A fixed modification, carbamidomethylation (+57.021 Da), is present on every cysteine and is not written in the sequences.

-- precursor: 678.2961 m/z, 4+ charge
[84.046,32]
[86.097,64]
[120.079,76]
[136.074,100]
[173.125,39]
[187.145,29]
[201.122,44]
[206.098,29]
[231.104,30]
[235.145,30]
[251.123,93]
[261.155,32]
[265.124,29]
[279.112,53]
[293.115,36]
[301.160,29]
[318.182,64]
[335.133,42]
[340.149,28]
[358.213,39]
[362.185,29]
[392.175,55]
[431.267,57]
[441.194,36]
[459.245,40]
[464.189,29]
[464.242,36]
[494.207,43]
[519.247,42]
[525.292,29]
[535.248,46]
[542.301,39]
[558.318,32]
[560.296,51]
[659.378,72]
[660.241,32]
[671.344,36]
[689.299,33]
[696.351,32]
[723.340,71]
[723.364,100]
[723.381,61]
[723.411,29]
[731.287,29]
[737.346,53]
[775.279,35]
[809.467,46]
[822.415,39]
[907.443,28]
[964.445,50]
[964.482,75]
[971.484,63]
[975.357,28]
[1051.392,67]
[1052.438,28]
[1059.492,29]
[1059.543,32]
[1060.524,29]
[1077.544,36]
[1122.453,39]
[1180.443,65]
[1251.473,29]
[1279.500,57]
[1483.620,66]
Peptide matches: {"NGYGFVEFEDSRDADDAVYELNGK": "60%", "something else": "40%"}
Observed mass: 2709.155 Da
Peak labels: y3 (318.182), y4 (431.267), y5 (560.296), y6 (723.364), y6^2 (362.185), y7 (822.415), b3 (335.133), y5-H2O (542.301), Imm-L/I (86.097), Imm-F (120.079), Imm-Y (136.074)

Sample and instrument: This one is from Homo sapiens. Sample details: material: induced pluripotent stem cells; strain: 32R1-P32. Protease used: trypsin. Acquisition was done on TripleTOF 5600.